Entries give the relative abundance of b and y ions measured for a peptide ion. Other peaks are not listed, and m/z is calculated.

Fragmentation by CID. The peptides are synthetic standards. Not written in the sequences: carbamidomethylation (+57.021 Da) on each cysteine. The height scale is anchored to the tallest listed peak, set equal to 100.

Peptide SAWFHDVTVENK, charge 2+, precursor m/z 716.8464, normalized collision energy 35
261.1557(20) [y2]
345.1557(20) [b3]
372.6586(15) [b6²⁺]
390.1983(11) [y3]
471.2380(22) [y8²⁺]
489.2667(11) [y4]
492.2242(9) [b4]
544.7722(29) [y9²⁺]
586.7722(3) [b10²⁺]
590.3144(27) [y5]
629.2831(31) [b5]
637.8118(100) [y10²⁺]
643.7936(3) [b11²⁺]
673.3304(13) [y11²⁺]
689.3828(23) [y6]
744.3100(19) [b6]
804.4098(56) [y7]
843.3784(28) [b7]
941.4687(91) [y8]
944.4261(16) [b8]
1043.4945(18) [b9]
1088.5371(42) [y9]
1172.5371(40) [b10]
1274.6165(4) [y10]
1286.5801(9) [b11]

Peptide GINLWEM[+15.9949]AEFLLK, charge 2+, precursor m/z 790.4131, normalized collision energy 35
260.1969(7) [y2]
285.1557(16) [b3]
373.2809(12) [y3]
398.2398(19) [b4]
520.3494(36) [y4]
584.3191(24) [b5]
591.7968(9) [y9²⁺]
648.3389(5) [y10²⁺]
649.3920(14) [y5]
705.3603(45) [y11²⁺]
713.3617(10) [b6]
720.4291(15) [y6]
761.9023(2) [y12²⁺]
860.3971(6) [b7]
867.4645(30) [y7]
931.4342(6) [b8]
996.5070(100) [y8]
1060.4768(21) [b9]
1182.5863(96) [y9]
1207.5452(13) [b10]
1295.6704(17) [y10]
1320.6293(16) [b11]
1409.7134(2) [y11]
1433.7134(24) [b12]

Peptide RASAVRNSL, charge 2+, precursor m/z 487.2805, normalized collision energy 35
219.1339(9) [y2]
228.1455(4) [b2]
315.1775(10) [b3]
321.1957(49) [b6²⁺]
330.1954(2) [y6²⁺]
333.1768(3) [y3]
378.2172(49) [b7²⁺]
386.2146(17) [b4]
409.2299(8) [y8²⁺]
421.7332(100) [b8²⁺]
588.3464(5) [y5]
641.3842(4) [b6]
659.3835(7) [y6]
746.4155(27) [y7]
817.4526(39) [y8]

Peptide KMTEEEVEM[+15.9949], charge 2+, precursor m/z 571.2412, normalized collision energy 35
166.0532(11) [y1]
260.1427(5) [b2]
295.0958(27) [y2]
361.1904(5) [b3]
394.1642(17) [y3]
424.1969(1) [b7²⁺]
488.7182(7) [b8²⁺]
490.2330(14) [b4]
523.2068(16) [y4]
619.2756(28) [b5]
652.2495(10) [y5]
748.3182(26) [b6]
781.2921(6) [y6]
847.3866(97) [b7]
882.3397(8) [y7]
976.4292(100) [b8]